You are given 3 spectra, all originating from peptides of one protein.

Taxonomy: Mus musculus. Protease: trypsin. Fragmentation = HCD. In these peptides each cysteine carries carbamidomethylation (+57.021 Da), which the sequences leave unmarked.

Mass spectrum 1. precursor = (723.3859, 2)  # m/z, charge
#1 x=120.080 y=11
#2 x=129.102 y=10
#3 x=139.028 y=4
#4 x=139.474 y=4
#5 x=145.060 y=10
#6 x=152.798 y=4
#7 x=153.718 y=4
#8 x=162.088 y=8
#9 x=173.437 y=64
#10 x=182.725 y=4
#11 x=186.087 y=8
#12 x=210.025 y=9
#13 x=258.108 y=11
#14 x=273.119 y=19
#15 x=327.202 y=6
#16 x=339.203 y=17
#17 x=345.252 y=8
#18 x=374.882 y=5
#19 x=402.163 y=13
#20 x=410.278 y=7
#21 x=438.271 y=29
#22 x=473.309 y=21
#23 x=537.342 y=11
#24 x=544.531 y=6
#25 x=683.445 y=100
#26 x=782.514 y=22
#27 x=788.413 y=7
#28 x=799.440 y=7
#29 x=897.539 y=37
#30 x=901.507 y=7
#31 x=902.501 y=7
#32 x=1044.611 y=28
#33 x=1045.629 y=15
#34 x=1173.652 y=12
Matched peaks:
ion	m/z
y3 +VVK	345.252
y5 +GA	473.309
y7 +PI	683.445
y8 +V	782.514
y9 +D	897.539
y10 +F	1044.611
y11 +E	1173.652
b2 +SG	145.060
b3 +Q	273.119
b4 +E	402.163
y1-H2O	129.102
internal GQ	186.087
internal QE	258.108
internal GAVV	327.202
internal PIGA	339.203
internal PIGAV	438.271
internal PIGAVV	537.342
Imm-F	120.080
Shortlist:
#1 SGQEFDVPIGAVVK (confidence 99%)

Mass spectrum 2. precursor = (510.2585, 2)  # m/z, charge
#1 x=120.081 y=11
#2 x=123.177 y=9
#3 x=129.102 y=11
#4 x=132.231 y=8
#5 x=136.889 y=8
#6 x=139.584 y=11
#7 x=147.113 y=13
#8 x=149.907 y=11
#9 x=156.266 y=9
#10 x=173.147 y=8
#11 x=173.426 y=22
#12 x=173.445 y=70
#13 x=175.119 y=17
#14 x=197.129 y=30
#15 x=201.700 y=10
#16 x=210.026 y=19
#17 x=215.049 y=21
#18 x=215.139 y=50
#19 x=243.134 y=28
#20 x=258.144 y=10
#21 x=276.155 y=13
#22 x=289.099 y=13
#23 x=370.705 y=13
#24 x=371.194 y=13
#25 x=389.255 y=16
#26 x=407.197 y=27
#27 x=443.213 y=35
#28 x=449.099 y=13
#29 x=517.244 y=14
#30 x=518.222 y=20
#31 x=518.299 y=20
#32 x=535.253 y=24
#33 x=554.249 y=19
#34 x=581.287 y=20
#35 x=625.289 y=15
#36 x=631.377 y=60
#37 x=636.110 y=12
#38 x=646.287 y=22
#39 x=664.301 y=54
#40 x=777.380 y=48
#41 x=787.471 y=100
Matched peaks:
ion	m/z
y1 +K	147.113
y2 +E	276.155
y3 +M	407.197
y4 +Q	535.253
y5 +E	664.301
y6 +L	777.380
b2 +EL	243.134
y1-H2O	129.102
y2-H2O	258.144
y4-H2O	517.244
y4-NH3	518.222
y5-H2O	646.287
a2	215.139
internal LEQ	371.194
Shortlist:
#1 ELLEQMEK (confidence 99%)

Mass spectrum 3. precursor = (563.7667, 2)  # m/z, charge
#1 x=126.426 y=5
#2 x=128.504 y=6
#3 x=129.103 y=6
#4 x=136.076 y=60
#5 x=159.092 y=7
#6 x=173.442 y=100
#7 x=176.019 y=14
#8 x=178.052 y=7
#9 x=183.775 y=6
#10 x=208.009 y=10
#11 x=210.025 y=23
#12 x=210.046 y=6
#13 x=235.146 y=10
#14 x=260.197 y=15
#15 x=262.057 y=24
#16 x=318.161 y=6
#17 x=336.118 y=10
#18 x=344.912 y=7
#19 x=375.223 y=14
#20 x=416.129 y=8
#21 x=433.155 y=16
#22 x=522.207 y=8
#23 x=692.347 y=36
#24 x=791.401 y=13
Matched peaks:
ion	m/z
y2 +LK	260.197
y3 +D	375.223
y5 +WM	692.347
y6 +V	791.401
b3 +GDY	336.118
y1-H2O	129.103
internal WMD	433.155
Imm-Y	136.076
Imm-W	159.092
Shortlist:
#1 GDYVWMDLK (confidence 99%)

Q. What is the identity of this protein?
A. Unconventional myosin-VIIa (Myo7a, P97479).